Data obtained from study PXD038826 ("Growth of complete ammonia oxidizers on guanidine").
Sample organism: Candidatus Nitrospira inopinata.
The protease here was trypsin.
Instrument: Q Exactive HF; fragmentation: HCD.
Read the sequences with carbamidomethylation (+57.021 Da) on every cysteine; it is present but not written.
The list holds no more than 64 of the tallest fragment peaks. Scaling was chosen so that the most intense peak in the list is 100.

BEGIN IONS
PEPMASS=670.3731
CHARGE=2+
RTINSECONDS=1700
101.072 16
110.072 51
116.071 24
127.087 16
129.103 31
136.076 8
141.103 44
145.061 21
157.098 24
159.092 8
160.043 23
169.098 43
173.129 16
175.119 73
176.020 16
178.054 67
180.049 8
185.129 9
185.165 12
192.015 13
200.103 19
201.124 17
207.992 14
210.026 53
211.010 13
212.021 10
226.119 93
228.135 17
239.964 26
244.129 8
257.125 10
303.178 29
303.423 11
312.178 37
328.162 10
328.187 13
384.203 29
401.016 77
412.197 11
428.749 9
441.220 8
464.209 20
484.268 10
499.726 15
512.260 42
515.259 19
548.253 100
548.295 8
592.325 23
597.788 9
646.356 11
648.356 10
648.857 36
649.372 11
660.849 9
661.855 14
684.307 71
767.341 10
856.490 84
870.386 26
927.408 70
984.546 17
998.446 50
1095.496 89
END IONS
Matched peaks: 101.07 [Q immonium] | 129.10 [a1] | 157.10 [b1] | 175.12 [y1] | 228.14 [b2] | 428.75 [y7++] | 484.27 [y8-NH3++] | 548.30 [y9-NH3++] | 592.33 [y10++] | 646.36 [y5] | 661.86 [precursor-NH3++] | 856.49 [y7] | 984.55 [y8]
Best candidate: [+43.0058]-IAQQPIKEVDR
Est. probability: 0.65
Neutral mass: 1338.732 Da